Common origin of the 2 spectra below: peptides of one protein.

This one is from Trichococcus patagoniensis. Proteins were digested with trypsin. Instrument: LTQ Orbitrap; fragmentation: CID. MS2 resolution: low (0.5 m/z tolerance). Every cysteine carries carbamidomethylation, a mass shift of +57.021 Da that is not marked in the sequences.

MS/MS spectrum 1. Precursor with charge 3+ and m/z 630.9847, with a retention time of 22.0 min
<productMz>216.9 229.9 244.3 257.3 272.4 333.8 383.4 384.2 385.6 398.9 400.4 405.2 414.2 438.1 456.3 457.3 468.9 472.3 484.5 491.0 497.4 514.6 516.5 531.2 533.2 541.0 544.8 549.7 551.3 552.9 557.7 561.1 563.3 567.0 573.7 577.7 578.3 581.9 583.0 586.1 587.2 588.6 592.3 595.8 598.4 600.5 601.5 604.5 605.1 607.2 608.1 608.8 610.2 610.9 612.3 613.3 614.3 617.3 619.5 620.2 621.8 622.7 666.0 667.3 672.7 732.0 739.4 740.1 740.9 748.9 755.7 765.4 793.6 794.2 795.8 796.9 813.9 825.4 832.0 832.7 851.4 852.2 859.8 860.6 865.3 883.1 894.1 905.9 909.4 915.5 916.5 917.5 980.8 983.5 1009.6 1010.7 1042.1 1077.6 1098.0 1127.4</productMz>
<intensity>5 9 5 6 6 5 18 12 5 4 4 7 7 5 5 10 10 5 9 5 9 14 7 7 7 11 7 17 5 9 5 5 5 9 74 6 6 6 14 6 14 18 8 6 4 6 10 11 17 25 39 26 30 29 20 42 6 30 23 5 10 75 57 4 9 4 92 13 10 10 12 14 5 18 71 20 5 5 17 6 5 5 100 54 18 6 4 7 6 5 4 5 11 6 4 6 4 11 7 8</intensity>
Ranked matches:
1. ATGALFSGQDEKYKGYR (0.99)
Peak identities:
- 414.2: b5
- 573.7: y15(3+)
- 613.3: y10-H2O(2+)
- 622.7: y10(2+)
- 666.0: y11(2+)
- 739.4: y12(2+)
- 748.9: b14(2+)
- 795.8: y13(2+)
- 859.8: y15(2+)
- 1077.6: b11

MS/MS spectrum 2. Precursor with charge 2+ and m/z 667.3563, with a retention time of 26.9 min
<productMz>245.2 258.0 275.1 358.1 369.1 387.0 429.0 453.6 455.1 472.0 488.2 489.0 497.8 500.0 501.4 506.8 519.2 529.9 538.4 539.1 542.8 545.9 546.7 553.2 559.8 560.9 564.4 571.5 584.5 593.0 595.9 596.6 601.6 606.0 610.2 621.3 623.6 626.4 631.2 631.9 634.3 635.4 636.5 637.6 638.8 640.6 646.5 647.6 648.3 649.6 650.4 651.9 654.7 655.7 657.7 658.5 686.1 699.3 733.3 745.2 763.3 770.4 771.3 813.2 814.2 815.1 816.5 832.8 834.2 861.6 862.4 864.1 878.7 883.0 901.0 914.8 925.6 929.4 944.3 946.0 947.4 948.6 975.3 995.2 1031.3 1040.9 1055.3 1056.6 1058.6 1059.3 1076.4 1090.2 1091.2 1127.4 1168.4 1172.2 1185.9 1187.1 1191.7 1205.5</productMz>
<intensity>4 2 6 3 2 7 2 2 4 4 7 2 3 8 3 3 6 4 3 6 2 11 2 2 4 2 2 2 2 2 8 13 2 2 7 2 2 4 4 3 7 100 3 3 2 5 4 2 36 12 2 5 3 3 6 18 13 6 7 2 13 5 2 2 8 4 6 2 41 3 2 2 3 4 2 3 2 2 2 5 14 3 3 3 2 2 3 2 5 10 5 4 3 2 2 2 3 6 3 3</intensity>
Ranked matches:
1. AADEIADM(+15.99)LIKK (0.99)
Peak identities:
- 275.1: y2
- 387.0: b4
- 472.0: a5
- 500.0: b5
- 596.6: y10(2+)
- 631.2: y5-NH3
- 648.3: y5
- 658.5: parent-H2O(2+)
- 686.1: b7
- 763.3: y6
- 834.2: y7
- 929.4: y8-H2O
- 947.4: y8
- 1059.3: b10
- 1076.4: y9

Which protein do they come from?
Formate acetyltransferase (C8U37_10680, A0A2T5IM95).

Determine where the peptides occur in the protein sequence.
AADEIADMLIKK (565-576), ATGALFSGQDEKYKGYR (608-624).

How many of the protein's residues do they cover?
The covered part amounts to 29 of 756 residues (4%).